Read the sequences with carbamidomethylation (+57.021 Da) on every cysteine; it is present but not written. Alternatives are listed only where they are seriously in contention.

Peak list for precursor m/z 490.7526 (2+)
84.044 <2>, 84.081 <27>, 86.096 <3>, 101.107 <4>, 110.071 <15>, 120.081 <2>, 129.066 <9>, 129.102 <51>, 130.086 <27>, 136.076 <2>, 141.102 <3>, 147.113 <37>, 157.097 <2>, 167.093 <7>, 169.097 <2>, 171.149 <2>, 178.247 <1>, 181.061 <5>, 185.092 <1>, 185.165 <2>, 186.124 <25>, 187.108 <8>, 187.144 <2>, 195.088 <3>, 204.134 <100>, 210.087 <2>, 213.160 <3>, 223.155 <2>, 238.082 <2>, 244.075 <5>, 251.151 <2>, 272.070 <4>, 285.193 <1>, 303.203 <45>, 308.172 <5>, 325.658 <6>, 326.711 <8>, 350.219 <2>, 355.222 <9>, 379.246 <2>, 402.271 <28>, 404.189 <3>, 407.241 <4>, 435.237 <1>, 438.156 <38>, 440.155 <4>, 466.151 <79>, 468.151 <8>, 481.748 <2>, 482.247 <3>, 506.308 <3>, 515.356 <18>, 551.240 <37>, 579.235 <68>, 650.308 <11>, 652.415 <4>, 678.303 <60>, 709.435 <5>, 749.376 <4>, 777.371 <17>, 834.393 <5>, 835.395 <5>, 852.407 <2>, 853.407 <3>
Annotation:
84.044	a(1)
84.081	immonium K-NH3
86.096	immonium L/I
101.107	immonium K
110.071	immonium H
129.102	y(1)-H2O
130.086	y(1)-NH3
147.113	y(1)
157.097	int VG
167.093	int GH-CO
185.165	int IV-CO
186.124	y(2)-H2O
187.108	y(2)-NH3
195.088	int GH
204.134	y(2)
213.160	int IV
223.155	int HI-CO
244.075	a(2)
251.151	int HI
272.070	b(2)
285.193	y(3)-H2O
303.203	y(3)
308.172	int GHI
326.711	y(6)²⁺
350.219	int HIV
355.222	y(7)²⁺
402.271	y(4)
407.241	int GHIV
435.237	y(8)²⁺
438.156	a(4)
466.151	b(4)
481.748	prec-H2O²⁺
482.247	prec-H2O²⁺ iso1
515.356	y(5)
551.240	a(5)
579.235	b(5)
650.308	a(6)
652.415	y(6)
678.303	b(6)
709.435	y(7)
749.376	a(7)
777.371	b(7)
834.393	b(8)
835.395	b(8) iso1
What it could be: {"(-17.03)-QCGHIVVGK": "secure, 99%"}
PTMs: cyclisation to pyroglutamate on the N-terminus
Chemical formula: C42H69N13O12S
Theoretical neutral mass: 979.4909 Da
Mass error: -0.3 ppm
Intensity explained: 93%
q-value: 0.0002

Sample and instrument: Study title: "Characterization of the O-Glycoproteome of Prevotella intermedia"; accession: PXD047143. Sample source (organism): Prevotella intermedia ATCC 25611 = DSM 20706. Conditions of this sample: strain: ATCC 25611. Proteins were digested with trypsin. Data were collected with HCD fragmentation on Orbitrap Fusion Lumos.